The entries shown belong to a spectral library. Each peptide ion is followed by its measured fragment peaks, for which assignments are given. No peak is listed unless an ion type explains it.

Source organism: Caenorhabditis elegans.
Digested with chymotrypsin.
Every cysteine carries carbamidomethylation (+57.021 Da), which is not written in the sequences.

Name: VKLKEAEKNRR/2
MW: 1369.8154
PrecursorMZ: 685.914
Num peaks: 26
175.118 84 y1+
228.170 38 b2+
242.186 24 int(KL)
323.244 20 b3-H2O+
341.254 28 b3+
387.223 13 y6++
507.279 21 y8-NH3++
515.792 36 y8++
556.330 16 y4-NH3+
563.820 38 y9-NH3++
573.358 29 y4+
580.382 20 b5-H2O+
598.859 14 b10++
627.869 30 y10-NH3++
676.909 45 parent-H2O++
756.411 30 y6-NH3+
773.438 35 y6+
798.468 12 b7+
885.454 66 y7-NH3+
902.480 29 y7+
1013.548 46 y8-NH3+
1030.575 24 y8+
1126.632 44 y9-NH3+
1143.660 100 y9+
1196.710 55 b10+
1271.756 52 y10+
Confidence: 99%

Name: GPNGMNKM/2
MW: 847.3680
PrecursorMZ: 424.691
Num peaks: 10
104.053 31 Imm-M
127.087 100 a2+
150.058 38 y1+
155.082 39 b2+
252.098 16 b3-NH3+
278.154 35 y2+
303.113 21 int(NGM)
392.198 21 y3+
677.276 22 y6-NH3+
694.305 18 y6+
Confidence: 99%

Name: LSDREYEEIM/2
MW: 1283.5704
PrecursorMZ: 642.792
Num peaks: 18
136.076 6 Imm-Y
150.058 17 y1+
173.128 4 a2+
201.123 5 b2+
215.139 4 int(EI-CO)
243.134 6 int(EI)
263.141 10 y2+
472.251 3 b4+
601.295 3 b5+
736.364 3 a6+
764.359 6 b6+
865.404 8 a7+
893.401 27 b7+
994.447 35 a8+
1004.434 2 b8-H2O+
1022.443 100 b8+
1107.532 6 a9+
1135.527 6 b9+
Confidence: 99%